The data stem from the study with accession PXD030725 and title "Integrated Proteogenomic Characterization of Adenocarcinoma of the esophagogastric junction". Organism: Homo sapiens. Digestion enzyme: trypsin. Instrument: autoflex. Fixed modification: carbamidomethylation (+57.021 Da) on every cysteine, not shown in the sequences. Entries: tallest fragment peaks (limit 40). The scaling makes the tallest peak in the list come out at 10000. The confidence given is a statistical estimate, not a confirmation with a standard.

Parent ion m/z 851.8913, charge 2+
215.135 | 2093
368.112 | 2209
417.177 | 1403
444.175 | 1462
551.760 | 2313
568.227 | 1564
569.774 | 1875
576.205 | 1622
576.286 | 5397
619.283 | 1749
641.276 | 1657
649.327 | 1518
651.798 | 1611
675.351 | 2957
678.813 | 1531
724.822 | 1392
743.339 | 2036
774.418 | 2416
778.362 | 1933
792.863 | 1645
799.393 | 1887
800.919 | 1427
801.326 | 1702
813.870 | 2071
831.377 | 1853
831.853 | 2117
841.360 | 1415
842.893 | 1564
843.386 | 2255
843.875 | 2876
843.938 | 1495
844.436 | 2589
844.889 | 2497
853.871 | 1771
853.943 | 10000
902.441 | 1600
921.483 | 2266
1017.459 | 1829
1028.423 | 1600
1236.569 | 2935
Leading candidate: [Glu->pyro-Glu]-EEMQSNVEVVHTYR (30%)
Precursor neutral mass: 1701.768 Da
Fragment annotation: 576.286 y4, 675.351 y5, 774.418 y6, 842.893 precursor-H2O++, 843.386 precursor-NH3++, 1028.423 b9